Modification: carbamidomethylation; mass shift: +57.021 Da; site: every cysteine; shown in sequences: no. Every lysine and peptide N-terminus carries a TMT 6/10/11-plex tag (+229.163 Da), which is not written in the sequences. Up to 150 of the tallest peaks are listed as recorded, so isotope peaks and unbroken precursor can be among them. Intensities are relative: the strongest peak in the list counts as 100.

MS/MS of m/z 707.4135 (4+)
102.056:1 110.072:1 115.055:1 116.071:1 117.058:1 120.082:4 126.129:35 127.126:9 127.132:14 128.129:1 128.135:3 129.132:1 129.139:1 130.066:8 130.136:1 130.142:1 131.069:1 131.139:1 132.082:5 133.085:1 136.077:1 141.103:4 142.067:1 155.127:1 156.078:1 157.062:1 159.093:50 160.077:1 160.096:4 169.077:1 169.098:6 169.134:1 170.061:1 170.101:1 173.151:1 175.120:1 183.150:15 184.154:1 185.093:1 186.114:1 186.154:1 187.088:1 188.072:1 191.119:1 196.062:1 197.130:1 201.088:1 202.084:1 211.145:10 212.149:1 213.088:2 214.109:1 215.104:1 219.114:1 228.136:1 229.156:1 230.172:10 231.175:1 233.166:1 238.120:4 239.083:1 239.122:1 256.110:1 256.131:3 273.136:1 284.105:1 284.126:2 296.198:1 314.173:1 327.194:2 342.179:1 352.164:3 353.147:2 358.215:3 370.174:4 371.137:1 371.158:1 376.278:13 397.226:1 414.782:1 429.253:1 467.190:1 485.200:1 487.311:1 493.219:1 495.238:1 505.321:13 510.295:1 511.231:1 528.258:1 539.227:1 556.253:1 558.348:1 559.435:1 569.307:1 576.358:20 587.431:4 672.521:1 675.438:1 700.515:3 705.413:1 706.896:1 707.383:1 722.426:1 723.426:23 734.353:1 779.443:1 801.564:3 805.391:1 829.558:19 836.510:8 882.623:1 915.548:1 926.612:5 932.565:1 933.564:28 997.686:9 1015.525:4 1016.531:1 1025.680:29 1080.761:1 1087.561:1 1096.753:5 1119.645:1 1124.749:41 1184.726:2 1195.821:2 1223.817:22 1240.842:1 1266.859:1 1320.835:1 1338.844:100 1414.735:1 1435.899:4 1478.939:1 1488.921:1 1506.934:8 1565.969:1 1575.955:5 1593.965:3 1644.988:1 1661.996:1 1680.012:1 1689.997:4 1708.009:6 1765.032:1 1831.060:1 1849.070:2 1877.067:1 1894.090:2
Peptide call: KLEPVVVDPASNWPLFAEK - very strong
Molecular formula: C125[13C]12H215N26[15N]3O34
Calculated monoisotopic mass: 2825.6300 Da
Precursor mass error: -1.8 ppm
Intensity explained: 90%
Observed mass: 2825.625 Da
Annotation:
102.056,Imm-E
120.082,Imm-F
126.129,tag reporter
127.126,tag reporter
127.132,tag reporter
128.129,tag reporter
128.135,tag reporter
129.132,tag reporter
129.139,tag reporter
130.136,tag reporter
130.142,tag reporter
131.139,tag reporter
141.103,internal PA-28
159.093,Imm-W
160.096,Imm-W M+1
169.098,internal PA
169.134,internal PV-28
170.101,internal PA M+1
183.150,internal PL-28
184.154,internal PL-28 M+1
185.093,internal DP-28
191.119,internal FA-28
197.130,internal PV
201.088,internal AE
202.084,internal SN
211.145,internal PL
212.149,internal PL M+1
213.088,internal DP
215.104,internal VD
219.114,internal FA
230.172,whole tag
231.175,whole tag M+1
238.120,internal PAS-18
239.122,internal PAS-18 M+1
256.131,internal PAS
284.126,internal DPA
296.198,internal PVV
314.173,internal VVD
358.215,internal PLF
370.174,internal PASN
371.158,internal DPAS
376.278,y1
397.226,internal WPL
429.253,internal PLFA
487.311,y2-18
505.321,y2
510.295,internal PVVVD
556.253,internal PASNW
558.348,y3-18
559.435,a1
576.358,y3
587.431,b1
672.521,a2
700.515,b2
705.413,y4-18
723.426,y4
801.564,a3
829.558,b3
836.510,y5
915.548,y6-18
926.612,b4
933.564,y6
997.686,a5
1025.680,b5
1096.753,a6
1119.645,y7
1124.749,b6
1195.821,a7
1223.817,b7
1320.835,b8-18
1338.844,b8
1435.899,b9
1478.939,a10
1488.921,b10-18
1506.934,b10
1565.969,a11
1575.955,b11-18
1593.965,b11
1680.012,a12
1689.997,b12-18
1708.009,b12
1877.067,b13-17
1894.090,b13

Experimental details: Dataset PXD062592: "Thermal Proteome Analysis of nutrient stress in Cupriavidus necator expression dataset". The sample originates from Cupriavidus necator H16. Sample conditions: strain: H16; material: cells. Proteins were digested with trypsin. MS used: Q Exactive. The software merged each recognised isotope cluster into one peak at charge 1.